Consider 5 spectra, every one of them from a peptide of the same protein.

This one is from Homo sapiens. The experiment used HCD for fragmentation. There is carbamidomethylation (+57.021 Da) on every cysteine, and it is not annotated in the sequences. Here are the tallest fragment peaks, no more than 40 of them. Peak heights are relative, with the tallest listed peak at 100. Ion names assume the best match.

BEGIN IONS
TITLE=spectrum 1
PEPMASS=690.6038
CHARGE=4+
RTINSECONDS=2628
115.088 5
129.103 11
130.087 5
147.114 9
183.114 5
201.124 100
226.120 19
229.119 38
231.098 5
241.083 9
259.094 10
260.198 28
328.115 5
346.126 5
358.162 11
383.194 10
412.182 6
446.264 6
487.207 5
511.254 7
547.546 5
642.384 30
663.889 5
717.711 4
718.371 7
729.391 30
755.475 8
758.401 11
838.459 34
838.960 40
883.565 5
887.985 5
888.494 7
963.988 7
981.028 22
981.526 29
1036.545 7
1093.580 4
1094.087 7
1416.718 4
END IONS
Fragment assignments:
ion	m/z
y1	147.114
y2	260.198
y4	446.264
y6	642.384
y7	755.475
y8	883.565
y12(2+)	663.889
y15(2+)	838.459
y16(2+)	887.985
y18(2+)	981.028
y20(2+)	1093.580
y20(3+)	729.391
y21(3+)	758.401
b2	229.119
b3	358.162
b4	487.207
y1-H2O	129.103
y1-NH3	130.087
y19-NH3(2+)	1036.545
a2	201.124
int(PQ)	226.120
int(EE-CO)	231.098
int(EE-H2O)	241.083
int(EE)	259.094
int(EES-H2O)	328.115
int(EES)	346.126
int(GEVP)	383.194
int(PQGE)	412.182
int(PQGEV)	511.254
y15(2+) iso1	838.960
y16(2+) iso1	888.494
y18(2+) iso1	981.526
y20(2+) iso1	1094.087
Likeliest peptide: DLEESPQGEVPHDSLQDKLPVADIK
Conf.: 99%
Also possible: none close

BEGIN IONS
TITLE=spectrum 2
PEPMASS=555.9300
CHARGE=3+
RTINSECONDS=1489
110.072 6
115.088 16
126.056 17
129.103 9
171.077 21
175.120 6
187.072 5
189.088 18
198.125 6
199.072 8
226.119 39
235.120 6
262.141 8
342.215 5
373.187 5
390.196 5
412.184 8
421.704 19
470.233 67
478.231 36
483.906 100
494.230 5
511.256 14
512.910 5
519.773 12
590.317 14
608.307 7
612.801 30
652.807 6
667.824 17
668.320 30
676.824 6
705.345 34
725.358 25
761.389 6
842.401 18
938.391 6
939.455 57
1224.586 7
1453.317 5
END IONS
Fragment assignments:
ion	m/z
y2	262.141
y3	390.196
y5	590.317
y6	705.345
y7	842.401
y7(2+)	421.704
y8	939.455
y8(2+)	470.233
y9(2+)	519.773
y11	1224.586
y11(2+)	612.801
y12(2+)	676.824
y13(2+)	725.358
y13(3+)	483.906
y1-H2O	129.103
y9-NH3(2+)	511.256
y12-H2O(2+)	667.824
y12-NH3(2+)	668.320
b2-H2O	199.072
a2	189.088
int(GE)	187.072
int(PQ-CO)	198.125
int(PQ)	226.119
int(PH)	235.120
int(PQGE)	412.184
int(PQGEVP)	608.307
Imm-H	110.072
Likeliest peptide: ESPQGEVPHDSLQDK
Conf.: 99%
Also possible: none close

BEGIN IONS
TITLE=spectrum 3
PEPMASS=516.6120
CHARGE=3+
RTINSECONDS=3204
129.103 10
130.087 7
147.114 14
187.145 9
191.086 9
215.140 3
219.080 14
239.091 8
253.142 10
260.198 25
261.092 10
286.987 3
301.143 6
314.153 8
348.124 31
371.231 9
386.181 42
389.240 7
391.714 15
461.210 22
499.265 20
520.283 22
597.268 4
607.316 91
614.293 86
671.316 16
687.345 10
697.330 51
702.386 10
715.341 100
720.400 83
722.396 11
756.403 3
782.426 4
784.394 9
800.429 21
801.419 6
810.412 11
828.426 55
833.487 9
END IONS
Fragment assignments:
ion	m/z
y1	147.114
y2	260.198
y3	389.240
y4	520.283
y5	607.316
y6	720.400
y7	833.487
b3	386.181
b4	499.265
b5	614.293
b6	715.341
b7	828.426
y1-H2O	129.103
y1-NH3	130.087
y3-H2O	371.231
y6-H2O	702.386
b2-H2O	253.142
b5-NH3	597.268
b6-H2O	697.330
b7-H2O	810.412
a6	687.345
a7	800.429
int(TL-CO)	187.145
int(SM-CO)	191.086
int(TL)	215.140
int(SM)	219.080
int(ME)	261.092
int(SME)	348.124
int(LSME)	461.210
Likeliest peptide: RNDLDTLLSMEIK
Conf.: 99%
Also possible: none close

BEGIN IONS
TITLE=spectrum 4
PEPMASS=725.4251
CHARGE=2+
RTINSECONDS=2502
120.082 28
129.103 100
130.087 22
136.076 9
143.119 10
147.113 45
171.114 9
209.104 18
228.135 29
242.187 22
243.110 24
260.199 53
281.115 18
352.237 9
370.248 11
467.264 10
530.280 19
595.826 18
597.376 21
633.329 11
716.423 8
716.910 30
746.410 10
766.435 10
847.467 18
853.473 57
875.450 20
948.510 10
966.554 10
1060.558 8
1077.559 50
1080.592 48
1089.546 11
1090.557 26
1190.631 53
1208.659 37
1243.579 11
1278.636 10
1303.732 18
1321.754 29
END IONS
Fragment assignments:
ion	m/z
y1	147.113
y2	260.199
y6	766.435
y7	853.473
y8	966.554
y9	1080.592
y10	1208.659
y11	1321.754
b2	242.187
b3	370.248
b5	597.376
b7	847.467
b8	948.510
b9	1077.559
b10	1190.631
b10(2+)	595.826
b11	1303.732
y1-H2O	129.103
y1-NH3	130.087
b3-H2O	352.237
b4-NH3	467.264
b9-H2O(2+)	530.280
p-H2O(2+)	716.423
p-NH3(2+)	716.910
int(NL)	228.135
int(QN)	243.110
Imm-Y	136.076
Likeliest peptide: KLQNLSYTEILK
Conf.: 99%
Also possible: none close

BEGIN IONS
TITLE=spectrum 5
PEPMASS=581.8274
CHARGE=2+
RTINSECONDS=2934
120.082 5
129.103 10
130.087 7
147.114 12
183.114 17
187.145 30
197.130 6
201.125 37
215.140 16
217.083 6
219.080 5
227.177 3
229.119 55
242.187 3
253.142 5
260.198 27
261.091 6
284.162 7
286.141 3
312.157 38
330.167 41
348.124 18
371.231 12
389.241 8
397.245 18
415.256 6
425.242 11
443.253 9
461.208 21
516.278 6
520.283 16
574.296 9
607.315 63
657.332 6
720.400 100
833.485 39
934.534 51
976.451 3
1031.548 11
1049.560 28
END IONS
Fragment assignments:
ion	m/z
y1	147.114
y2	260.198
y3	389.241
y4	520.283
y5	607.315
y6	720.400
y7	833.485
y8	934.534
y9	1049.560
b2	229.119
b3	330.167
b4	443.253
y1-H2O	129.103
y1-NH3	130.087
y2-H2O	242.187
y3-H2O	371.231
y9-H2O	1031.548
y9-H2O(2+)	516.278
b3-H2O	312.157
b4-H2O	425.242
a2	201.125
a4	415.256
int(TL-CO)	187.145
int(TL-H2O)	197.130
int(TL)	215.140
int(DT)	217.083
int(SM)	219.080
int(LL)	227.177
int(ME)	261.091
int(SME)	348.124
int(LSME)	461.208
Likeliest peptide: LDTLLSMEIK
Conf.: 99%
Also possible: none close

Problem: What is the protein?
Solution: Engulfment and cell motility protein 1 (ELMO1, Q92556).

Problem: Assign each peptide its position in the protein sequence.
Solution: KLQNLSYTEILK (505-516), DLEESPQGEVPHDSLQDKLPVADIK (590-614), ESPQGEVPHDSLQDK (593-607), RNDLDTLLSMEIK (683-695), LDTLLSMEIK (686-695).

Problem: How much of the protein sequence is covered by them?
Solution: Coverage by residue: 50 of 727 (7%).